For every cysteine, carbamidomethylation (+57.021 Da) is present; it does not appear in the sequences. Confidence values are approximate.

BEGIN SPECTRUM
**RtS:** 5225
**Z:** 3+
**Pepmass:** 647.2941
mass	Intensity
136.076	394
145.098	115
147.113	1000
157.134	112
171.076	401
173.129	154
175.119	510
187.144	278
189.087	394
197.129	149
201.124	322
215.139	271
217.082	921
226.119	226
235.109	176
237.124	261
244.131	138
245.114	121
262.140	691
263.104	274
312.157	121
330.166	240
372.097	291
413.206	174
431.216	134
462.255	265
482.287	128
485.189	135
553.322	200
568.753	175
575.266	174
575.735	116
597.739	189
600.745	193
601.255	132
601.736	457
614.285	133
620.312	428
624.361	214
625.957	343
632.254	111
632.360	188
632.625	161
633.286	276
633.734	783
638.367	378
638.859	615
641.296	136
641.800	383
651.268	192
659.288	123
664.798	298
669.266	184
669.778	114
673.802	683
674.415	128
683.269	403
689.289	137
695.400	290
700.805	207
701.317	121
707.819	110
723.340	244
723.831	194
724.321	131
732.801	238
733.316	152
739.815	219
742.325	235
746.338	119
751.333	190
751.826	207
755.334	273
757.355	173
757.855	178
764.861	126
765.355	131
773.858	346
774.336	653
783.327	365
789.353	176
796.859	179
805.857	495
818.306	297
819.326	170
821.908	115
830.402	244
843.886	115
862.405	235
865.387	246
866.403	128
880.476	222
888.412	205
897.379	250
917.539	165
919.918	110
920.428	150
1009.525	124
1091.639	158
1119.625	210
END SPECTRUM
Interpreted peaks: {"147.113": "y1 +K", "262.140": "y2 +D", "462.255": "y4 +SI", "673.802": "y12^2", "755.334": "y13^2 +Y", "805.857": "y14^2 +T", "862.405": "y15^2 +I", "575.266": "y15^3", "919.918": "y16^2 +D", "217.082": "b2 +TD", "330.166": "b3 +I", "431.216": "b4 +T", "244.131": "y2-H2O", "245.114": "y2-NH3", "641.800": "y12-CH4SO^2", "664.798": "y12-H2O^2", "723.340": "y13-CH4SO^2", "773.858": "y14-CH4SO^2", "796.859": "y14-H2O^2", "830.402": "y15-CH4SO^2", "312.157": "b3-H2O", "413.206": "b4-H2O", "189.087": "a2", "625.957": "parent-CH4SO^3", "641.296": "parent-H2O^3", "226.119": "int. PAG", "136.076": "imm Y", "920.428": "y16^2 13C"}
Peptide candidates: {"TDITYPAGFM(+15.99)DVISIDK plus a calcium ion in place of two protons (+37.947 Da), site not determined": "fairly high"}
From protein: Small ribosomal subunit protein eS4, X isoform (RPS4X, P62701)
Position in protein: 78-94
Observed mass: 1938.860 Da

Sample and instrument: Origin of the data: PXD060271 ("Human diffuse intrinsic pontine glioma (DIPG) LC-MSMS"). The sample was taken from Homo sapiens. Proteolysis: trypsin. Mass spectrometer Q Exactive HF, fragmentation HCD.